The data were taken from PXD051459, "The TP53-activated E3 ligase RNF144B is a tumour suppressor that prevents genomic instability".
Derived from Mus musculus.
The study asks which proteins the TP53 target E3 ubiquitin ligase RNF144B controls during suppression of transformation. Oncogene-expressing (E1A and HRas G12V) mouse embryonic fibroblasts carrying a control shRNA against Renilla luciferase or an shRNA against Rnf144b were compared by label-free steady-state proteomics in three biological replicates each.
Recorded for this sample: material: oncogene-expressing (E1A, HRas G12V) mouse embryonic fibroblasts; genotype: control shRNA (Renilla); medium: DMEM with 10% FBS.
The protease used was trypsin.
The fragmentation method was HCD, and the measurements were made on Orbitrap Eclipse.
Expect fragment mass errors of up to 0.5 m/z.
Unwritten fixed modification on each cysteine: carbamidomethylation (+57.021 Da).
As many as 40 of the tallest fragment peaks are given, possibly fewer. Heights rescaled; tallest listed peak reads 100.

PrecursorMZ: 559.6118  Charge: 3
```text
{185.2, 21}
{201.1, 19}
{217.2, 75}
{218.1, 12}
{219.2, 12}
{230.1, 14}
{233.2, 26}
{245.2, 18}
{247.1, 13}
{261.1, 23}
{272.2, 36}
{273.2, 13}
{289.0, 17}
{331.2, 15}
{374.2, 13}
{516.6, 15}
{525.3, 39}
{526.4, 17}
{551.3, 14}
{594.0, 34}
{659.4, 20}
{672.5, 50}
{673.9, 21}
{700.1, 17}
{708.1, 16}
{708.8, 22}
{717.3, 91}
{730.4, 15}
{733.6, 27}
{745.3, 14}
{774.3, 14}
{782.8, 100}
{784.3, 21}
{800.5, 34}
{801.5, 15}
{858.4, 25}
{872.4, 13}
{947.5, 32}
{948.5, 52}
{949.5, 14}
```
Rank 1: LMDNQQFQFGHALK, 0.99
Modifications: none
Calculated monoisotopic mass: 1675.8141 Da
Intensity explained: 53%
Backbone bonds with an ion: 8 of 13
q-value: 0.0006
Precursor neutral mass: 1675.814 Da
Residues the ladder does not order: N4-Q6, G10-H11, A12-K14
Ions assigned: y13++ (782.8), y12++ (717.3), a2 (217.2), y6 (672.5), y5 (525.3), y7 (800.5), y8 (947.5), b11++ (673.9), y11++ (659.4), b2 (245.2), y5 isotope (526.4), y12-H2O++ (708.1), y3 (331.2), b6 (730.4), y7 isotope (801.5)